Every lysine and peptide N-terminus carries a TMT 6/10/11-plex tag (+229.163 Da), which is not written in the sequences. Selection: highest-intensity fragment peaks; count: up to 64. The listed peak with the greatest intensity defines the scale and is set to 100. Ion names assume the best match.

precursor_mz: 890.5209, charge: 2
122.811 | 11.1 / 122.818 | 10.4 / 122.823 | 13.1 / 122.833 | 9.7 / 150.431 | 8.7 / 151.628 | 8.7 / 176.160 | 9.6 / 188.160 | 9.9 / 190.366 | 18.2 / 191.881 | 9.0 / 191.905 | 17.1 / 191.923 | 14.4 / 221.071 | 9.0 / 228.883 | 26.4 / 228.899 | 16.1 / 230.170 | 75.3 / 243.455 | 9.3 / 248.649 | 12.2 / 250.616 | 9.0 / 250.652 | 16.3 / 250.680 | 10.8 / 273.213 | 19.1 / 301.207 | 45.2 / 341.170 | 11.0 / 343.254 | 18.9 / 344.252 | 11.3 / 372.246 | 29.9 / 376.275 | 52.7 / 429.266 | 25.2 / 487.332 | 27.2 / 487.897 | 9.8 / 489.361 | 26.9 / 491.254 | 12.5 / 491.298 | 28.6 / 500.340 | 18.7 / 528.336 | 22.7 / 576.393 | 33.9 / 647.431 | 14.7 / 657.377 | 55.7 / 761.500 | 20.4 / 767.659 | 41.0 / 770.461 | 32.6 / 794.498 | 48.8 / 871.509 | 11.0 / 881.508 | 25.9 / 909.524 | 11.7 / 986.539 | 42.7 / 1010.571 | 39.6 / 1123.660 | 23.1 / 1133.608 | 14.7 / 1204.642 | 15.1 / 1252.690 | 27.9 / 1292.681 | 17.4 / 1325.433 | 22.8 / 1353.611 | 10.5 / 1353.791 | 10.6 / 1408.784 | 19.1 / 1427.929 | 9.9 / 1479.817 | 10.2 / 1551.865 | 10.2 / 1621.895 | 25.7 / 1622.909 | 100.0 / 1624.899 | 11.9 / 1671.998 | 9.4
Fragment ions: y1 = 376.275; y2 = 489.361; y3 = 576.393; y4 = 647.431; y5 = 794.498; y6 = 909.524; y7 = 1010.571; y8 = 1123.660; y9 = 1252.690; y11 = 1408.784; y12 = 1479.817; b1 = 301.207; b2 = 372.246; b3 = 429.266; b4 = 528.336; b5 = 657.377; b6 = 770.461; b7 = 871.509; b8 = 986.539; b9 = 1133.608; b10 = 1204.642; a1 = 273.213; a2 = 344.252; a4 = 500.340; parent-H2O^2+ = 881.508; cleaved tag = 230.170
Assignment: AAGVEITDFASLK, almost certain
Theoretical neutral mass: 1779.0184 Da; Error: +5.0 ppm; Bonds covered: 12 of 12; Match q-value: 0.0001

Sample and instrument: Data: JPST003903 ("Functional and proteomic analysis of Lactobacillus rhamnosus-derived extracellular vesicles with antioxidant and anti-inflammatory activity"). The sample is from Lacticaseibacillus rhamnosus. Sample conditions: strain: BS-Pro-8 (KCTC 15876BP); material: bacterial vesicles (extracellular vesicles and cell-derived vesicles, pooled); method: TMT 6-plex, nano-LC C18, Orbitrap Exploris 480; tmt channels: extracellular vesicles and cell-derived vesicles. The protein sample was treated with trypsin for digestion. Fragmentation method: HCD.